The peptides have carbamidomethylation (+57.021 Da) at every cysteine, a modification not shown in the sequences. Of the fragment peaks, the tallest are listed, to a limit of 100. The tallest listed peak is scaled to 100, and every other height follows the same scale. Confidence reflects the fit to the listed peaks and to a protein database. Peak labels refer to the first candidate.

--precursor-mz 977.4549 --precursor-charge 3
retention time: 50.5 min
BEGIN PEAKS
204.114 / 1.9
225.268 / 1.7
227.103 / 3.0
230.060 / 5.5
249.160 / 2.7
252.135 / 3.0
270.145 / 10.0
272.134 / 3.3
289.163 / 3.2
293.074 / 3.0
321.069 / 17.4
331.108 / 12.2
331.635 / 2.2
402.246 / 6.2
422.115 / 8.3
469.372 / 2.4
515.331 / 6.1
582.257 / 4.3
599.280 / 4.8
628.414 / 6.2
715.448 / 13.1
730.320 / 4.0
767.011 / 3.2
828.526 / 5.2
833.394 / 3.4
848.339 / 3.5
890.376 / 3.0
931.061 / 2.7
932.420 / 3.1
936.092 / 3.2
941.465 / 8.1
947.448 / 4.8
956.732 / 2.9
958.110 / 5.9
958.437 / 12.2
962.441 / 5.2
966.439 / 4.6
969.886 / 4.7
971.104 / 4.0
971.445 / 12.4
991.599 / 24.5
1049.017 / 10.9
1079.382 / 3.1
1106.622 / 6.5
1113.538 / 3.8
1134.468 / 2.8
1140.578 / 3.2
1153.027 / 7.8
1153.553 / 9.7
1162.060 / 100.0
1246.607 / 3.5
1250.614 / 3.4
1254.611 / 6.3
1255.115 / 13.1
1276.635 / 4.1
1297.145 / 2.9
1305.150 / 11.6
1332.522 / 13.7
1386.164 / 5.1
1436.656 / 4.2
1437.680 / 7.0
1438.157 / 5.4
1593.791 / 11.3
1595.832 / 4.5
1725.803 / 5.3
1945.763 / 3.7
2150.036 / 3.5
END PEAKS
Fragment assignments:
y2+ +NR	289.163
y3+ +L	402.246
y4+ +I	515.331
y5+ +L	628.414
y6+ +S	715.448
y7+ +L	828.526
y8+ +Y	991.599
y9+ +D	1106.622
y13+	1593.791
y20++	1255.115
b2+ +CC	321.069
b3+ +T	422.115
b13++	848.339
y2-NH3+	272.134
y20-NH3++	1246.607
a2+	293.074
parent-H2O+++	971.445
internal-PESER	599.280
Candidate: CCTK[+42.0106]PESERM[+15.9949]PCTEDYLSLILNR (65%); else CCTK[+42.0106]P[+15.9949]ESERMPCTEDYLSLILNR (25%)
Protein's organism: Bos taurus

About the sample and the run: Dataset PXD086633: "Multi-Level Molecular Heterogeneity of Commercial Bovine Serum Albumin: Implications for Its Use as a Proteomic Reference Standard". Sample from Bos taurus. Experimental condition: material: commercial serum albumin preparation; commercial source: VWR; extract: reduced, carbamidomethylated, trypsin digest. Digested with trypsin. Tandem mass spectra were obtained on Q Exactive by means of HCD fragmentation.